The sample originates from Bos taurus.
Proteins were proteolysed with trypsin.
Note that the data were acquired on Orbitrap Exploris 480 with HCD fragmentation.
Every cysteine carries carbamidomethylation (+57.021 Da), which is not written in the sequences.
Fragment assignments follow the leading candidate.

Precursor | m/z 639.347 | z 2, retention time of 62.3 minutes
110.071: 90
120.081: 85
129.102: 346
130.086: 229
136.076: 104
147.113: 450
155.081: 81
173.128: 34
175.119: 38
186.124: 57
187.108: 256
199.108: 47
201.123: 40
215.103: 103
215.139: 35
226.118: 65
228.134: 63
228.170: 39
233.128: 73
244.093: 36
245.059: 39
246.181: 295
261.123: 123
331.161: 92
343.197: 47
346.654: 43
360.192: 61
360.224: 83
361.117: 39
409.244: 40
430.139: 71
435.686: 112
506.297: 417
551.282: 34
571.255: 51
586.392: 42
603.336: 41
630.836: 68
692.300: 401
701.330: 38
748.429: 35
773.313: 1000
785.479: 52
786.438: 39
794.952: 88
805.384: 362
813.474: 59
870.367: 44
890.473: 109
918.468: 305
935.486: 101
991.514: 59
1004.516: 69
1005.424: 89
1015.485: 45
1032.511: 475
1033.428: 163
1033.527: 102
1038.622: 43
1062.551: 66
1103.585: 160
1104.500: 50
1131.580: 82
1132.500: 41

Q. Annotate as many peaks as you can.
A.
- 147.11: y1 +K
- 246.18: y2 +V
- 360.22: y3 +N
- 586.39: y5 +LL
- 692.30: b5
- 346.65: b5(2+)
- 805.38: b6 +L
- 918.47: b7 +L
- 1032.51: b8 +N
- 1131.58: b9 +V
- 129.10: y1-H2O
- 130.09: y1-NH3
- 228.17: y2-H2O
- 343.20: y3-NH3
- 1015.49: b8-NH3
- 890.47: a7
- 1004.52: a8
- 1103.59: a9
- 630.84: precursor-NH3(2+)
- 136.08: imm(Y)

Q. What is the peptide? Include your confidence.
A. REYQDLLNVK (0.99)

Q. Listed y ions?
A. y1, y2, y3 and y5.

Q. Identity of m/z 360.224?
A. Peak m/z 360.224 -> y3: the last 3 residues (NVK), charge 1+.